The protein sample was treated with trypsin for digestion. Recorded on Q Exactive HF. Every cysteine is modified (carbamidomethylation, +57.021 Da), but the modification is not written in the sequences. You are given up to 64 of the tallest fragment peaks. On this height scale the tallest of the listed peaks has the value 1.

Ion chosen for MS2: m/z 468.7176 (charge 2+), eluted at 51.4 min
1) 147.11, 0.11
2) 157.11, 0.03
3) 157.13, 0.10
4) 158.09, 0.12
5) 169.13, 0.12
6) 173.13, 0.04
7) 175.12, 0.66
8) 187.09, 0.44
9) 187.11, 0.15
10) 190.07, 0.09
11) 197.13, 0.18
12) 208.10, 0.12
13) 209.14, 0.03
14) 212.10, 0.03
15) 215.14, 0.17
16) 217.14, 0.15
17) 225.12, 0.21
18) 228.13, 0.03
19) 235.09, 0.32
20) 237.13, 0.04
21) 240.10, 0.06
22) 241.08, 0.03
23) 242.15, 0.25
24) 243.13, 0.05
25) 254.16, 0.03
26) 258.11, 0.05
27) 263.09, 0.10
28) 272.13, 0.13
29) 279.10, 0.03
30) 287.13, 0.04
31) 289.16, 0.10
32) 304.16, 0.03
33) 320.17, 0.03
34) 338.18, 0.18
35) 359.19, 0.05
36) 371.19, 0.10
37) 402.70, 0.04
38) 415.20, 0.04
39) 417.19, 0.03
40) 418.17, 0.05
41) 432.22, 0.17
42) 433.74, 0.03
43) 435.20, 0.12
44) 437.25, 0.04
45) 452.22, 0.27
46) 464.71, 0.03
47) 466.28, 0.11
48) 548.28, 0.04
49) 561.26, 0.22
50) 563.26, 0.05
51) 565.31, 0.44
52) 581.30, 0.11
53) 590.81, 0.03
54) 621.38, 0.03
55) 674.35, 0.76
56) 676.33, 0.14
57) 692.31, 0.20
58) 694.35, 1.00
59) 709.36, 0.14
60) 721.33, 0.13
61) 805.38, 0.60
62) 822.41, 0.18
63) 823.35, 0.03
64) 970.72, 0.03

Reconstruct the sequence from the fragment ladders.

The precursor ion (m/z 468.7176, charge 2+) has a neutral mass of 935.421 Da.

y ladder (C-terminus first), start = water + proton (19.018):
y1 175.12: +156.10 = R
y2 304.16: +129.04 = E
y3 432.22: +128.06 = Q
y4 561.26: +129.04 = E
y5 674.35: +113.09 = L/I
y6 805.38: +131.03 = M
How far from the last y ion to MH+? 131.05 = M

Match = MMLEQER, mass (calc.) = 935.420 Da. Telling L from I takes more than these masses.

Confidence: high
Matched peaks: 674.35 y5, 175.12 y1, 805.38 y6, 235.09 a2, 561.26 y4, 432.22 y3, 158.09 y1-17, 263.09 b2, 371.19 internal LEQ, 287.13 y2-17, 415.20 y3-17, 304.16 y2, 157.11 y1-18